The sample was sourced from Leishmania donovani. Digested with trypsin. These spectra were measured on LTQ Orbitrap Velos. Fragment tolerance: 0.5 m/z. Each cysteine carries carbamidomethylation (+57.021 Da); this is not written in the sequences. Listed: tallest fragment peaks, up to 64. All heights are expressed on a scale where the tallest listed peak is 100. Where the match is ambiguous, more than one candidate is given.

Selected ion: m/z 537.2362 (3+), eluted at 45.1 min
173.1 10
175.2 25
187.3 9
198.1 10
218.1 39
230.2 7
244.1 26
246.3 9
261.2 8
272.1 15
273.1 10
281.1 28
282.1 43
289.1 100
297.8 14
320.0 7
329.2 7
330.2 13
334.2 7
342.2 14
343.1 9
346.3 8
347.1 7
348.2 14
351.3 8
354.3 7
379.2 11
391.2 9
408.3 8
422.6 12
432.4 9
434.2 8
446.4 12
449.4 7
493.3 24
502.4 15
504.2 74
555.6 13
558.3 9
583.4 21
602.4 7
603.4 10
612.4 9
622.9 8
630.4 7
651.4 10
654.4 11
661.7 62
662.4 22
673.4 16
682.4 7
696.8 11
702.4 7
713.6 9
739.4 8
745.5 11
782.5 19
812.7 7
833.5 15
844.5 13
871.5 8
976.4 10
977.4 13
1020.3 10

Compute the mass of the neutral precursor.
A neutral mass of 1608.687 Da follows from (m/z − 1.00728) × 3.

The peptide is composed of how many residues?
Number of residues: 14.

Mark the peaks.
175.2 y1 +R; 446.4 y4 +TGL; 583.4 y5 +H; 555.6 y9++; 696.8 y12++ +APD; 218.1 b2 +CG; 289.1 b3 +A; 630.4 b6 +PDE; 261.2 a3; 661.7 y11++ or b12++

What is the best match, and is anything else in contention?
CGAPDEMHEHTGLR (confidence 99%)